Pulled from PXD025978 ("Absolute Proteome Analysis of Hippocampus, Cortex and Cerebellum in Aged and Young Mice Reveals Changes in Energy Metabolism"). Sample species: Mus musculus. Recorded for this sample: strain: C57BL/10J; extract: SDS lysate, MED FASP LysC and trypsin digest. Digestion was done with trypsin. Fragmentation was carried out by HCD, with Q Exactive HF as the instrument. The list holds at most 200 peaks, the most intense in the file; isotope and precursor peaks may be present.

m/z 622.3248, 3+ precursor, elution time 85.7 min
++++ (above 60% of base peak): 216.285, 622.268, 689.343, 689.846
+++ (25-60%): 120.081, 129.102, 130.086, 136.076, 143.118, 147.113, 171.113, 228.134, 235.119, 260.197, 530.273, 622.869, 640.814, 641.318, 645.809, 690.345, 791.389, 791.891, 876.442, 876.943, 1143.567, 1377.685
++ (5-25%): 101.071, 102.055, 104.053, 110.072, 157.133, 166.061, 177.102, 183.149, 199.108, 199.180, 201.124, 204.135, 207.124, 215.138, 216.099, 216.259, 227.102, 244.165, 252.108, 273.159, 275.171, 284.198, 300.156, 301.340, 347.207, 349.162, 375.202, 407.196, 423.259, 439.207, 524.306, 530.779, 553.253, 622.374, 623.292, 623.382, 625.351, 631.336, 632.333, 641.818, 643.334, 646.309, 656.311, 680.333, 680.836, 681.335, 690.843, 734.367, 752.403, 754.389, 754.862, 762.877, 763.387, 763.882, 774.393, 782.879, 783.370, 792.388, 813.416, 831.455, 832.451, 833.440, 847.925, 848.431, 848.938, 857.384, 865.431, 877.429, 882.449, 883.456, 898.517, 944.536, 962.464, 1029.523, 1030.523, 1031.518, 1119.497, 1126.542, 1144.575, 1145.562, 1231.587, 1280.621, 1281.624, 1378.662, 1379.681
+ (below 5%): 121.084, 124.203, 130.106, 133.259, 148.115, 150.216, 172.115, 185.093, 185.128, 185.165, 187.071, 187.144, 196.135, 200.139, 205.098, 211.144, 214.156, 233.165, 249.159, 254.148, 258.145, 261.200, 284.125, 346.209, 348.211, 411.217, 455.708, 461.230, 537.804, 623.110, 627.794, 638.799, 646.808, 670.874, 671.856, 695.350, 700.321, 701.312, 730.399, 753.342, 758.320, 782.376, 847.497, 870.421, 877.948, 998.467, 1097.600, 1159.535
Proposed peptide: LGLGFPHNFQETTYLK, probability 0.99
Modifications: none
Molecular formula: C88H129N21O24
Share of listed intensity explained: 60%
Bonds covered: 15 of 15
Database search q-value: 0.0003
From protein: RAS guanyl-releasing protein 1 (Rasgrp1, Q9Z1S3)
Residues: 536-551
Organism: Mus musculus
Neutral mass: 1863.953 Da
Ions assigned: 101.071 imm(Q), 102.055 imm(E), 110.072 imm(H), 120.081 imm(F), 121.084 imm(F)+i, 129.102 y1-18, 130.086 y1-17, 130.106 y1-18+i, 136.076 imm(Y), 143.118 a2, 147.113 y1, 148.115 y1+i, 171.113 b2, 172.115 b2+i, 177.102 GF-28 internal, 205.098 GF internal, 207.124 PH-28 internal, 228.134 GLG internal, 235.119 PH internal, 252.108 HN internal, 254.148 y4-17^2, 260.197 y2, 261.200 y2+i, 284.198 b3, 349.162 PHN internal, 375.202 GLGF internal, 423.259 y3, 439.207 GFPH internal, 524.306 y4, 625.351 y5, 640.814 y10^2, 641.318 y10^2+i, 641.818 y10^2+2i, 680.333 y11-18^2, 680.836 y11-17^2, 681.335 y11-17^2+i, 689.343 y11^2, 689.846 y11^2+i, 690.345 y11^2+2i, 690.843 y11^2+3i, 754.389 y6, 762.877 y12^2, 782.376 y13-18^2, 782.879 y13-17^2, 791.389 y13^2, 791.891 y13^2+i, 792.388 y13^2+2i, 847.925 y14^2, 848.431 y14^2+i, 848.938 y14^2+2i, 865.431 y7-17, 876.442 y15^2, 876.943 y15^2+i, 882.449 y7, 883.456 y7+i, 1029.523 y8, 1030.523 y8+i, 1031.518 y8+2i, 1126.542 y9-17, 1143.567 y9, 1144.575 y9+i, 1280.621 y10, 1281.624 y10+i, 1377.685 y11